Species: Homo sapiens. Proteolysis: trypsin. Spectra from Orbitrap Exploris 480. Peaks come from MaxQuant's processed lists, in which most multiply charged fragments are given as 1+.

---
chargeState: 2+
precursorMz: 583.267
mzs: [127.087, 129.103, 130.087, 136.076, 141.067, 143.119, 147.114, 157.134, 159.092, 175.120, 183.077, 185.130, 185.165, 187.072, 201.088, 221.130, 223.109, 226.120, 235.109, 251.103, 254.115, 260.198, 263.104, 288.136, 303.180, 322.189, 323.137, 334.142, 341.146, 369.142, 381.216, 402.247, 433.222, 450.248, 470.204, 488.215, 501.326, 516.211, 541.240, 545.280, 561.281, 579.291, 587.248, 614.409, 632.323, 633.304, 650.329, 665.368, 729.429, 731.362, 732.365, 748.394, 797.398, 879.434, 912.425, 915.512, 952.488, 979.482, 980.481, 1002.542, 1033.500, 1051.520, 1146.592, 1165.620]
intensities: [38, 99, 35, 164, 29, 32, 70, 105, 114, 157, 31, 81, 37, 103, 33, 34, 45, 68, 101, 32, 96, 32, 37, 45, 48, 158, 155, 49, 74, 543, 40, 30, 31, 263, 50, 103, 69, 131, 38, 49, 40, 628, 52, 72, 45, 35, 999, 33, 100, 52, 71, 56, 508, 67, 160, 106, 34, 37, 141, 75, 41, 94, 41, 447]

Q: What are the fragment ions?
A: y1 175.120, y2 322.189, y3 450.248, y4 579.291, y5 650.329, y6 797.398, y7 912.425, b2 183.077, b3 254.115, b4 369.142, b5 516.211, b6 587.248, y3-NH3 433.222, y4-H2O 561.281, y5-H2O 632.323, y5-NH3 633.304, a3 226.120, a4 341.146, a5 488.215, AD internal 187.072, AE internal 201.088, DF-CO internal 235.109, DF internal 263.104, ADF internal 334.142

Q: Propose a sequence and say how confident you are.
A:
1. [Gln->pyro-Glu]-QAADFAEQFR	0.99

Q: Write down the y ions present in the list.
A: y1, y2, y3, y4, y5, y6 and y7.

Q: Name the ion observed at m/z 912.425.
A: The peak at m/z 912.425 is y7: the last 7 residues (DFAEQFR), charge 1+.

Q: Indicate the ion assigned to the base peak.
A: m/z 650.329 represents y5, namely the last 5 residues (AEQFR), charge 1+.

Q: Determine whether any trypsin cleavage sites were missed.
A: No, none.